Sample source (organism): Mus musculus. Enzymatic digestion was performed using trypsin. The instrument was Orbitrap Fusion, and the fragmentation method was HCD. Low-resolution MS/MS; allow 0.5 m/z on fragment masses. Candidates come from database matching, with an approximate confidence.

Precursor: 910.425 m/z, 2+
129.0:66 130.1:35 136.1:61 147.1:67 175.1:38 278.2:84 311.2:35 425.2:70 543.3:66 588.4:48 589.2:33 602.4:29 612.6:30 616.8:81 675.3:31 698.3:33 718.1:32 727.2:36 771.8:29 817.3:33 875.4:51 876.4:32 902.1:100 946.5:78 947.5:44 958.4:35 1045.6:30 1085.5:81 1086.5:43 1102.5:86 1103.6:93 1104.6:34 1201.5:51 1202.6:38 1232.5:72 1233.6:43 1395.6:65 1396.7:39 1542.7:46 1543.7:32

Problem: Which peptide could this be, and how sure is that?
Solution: RANQQETEQFYFMK (0.99)

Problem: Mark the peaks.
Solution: {"a_1 or y_1-H2O": 129.0, "imm Y": 136.1, "y_1": 147.1, "y_2": 278.2, "y_3": 425.2, "b_9²⁺": 543.3, "y_4": 588.4, "y_9-H2O²⁺": 602.4, "b_10²⁺": 616.8, "b_11²⁺": 698.3, "b_6": 727.2, "b_12²⁺": 771.8, "b_9": 1085.5, "b_9 iso1": 1086.5, "b_10": 1232.5, "b_10 iso1": 1233.6, "b_11": 1395.6, "b_11 iso1": 1396.7, "b_12": 1542.7, "b_12 iso1": 1543.7}

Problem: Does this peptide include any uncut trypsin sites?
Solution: Yes; the enzyme missed 1, after R1.

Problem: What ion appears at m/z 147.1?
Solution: The peak at m/z 147.1 is the ion y_1, which here means the last residue (K), charge 1+.